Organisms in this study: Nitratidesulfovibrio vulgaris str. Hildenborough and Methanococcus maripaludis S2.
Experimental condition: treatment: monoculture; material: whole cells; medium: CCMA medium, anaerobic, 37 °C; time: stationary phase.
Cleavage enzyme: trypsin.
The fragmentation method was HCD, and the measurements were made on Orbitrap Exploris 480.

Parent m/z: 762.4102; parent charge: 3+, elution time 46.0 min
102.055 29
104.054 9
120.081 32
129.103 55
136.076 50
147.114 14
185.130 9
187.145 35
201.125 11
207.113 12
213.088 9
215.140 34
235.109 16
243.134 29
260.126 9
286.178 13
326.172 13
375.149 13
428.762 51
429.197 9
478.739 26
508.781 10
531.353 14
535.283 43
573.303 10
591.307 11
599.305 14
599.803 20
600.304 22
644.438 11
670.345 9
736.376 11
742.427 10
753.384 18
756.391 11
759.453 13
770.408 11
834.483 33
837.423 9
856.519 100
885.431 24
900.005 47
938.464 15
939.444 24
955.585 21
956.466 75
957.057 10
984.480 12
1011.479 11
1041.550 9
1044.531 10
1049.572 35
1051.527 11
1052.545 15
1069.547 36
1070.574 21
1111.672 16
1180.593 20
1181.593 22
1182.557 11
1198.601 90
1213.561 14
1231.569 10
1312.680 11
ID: TGTLFAYEQYGVVPDIVTLAK, confident, 99%
Modifications: none; Molecular formula: C107H165N23O32; Calculated monoisotopic mass: 2284.1991 Da; Error: +4.2 ppm; Share of listed intensity explained: 35%; Bond coverage: 9 of 20; From protein: Acetylornithine aminotransferase (argD, Q6LY90); Species: Methanococcus maripaludis
What each peak is: 102.055 imm(E); 120.081 imm(F); 129.103 y1-H2O; 136.076 imm(Y); 147.114 y1; 201.125 y2-NH3; 260.126 b3; 286.178 TLA internal; 326.172 PDI internal; 428.762 y8++; 531.353 y5; 573.303 b6-H2O; 644.438 y6; 736.376 b7-H2O; 856.519 y8; 955.585 y9; 1011.479 b9; 1111.672 y11; 1213.561 b11-H2O; 1231.569 b11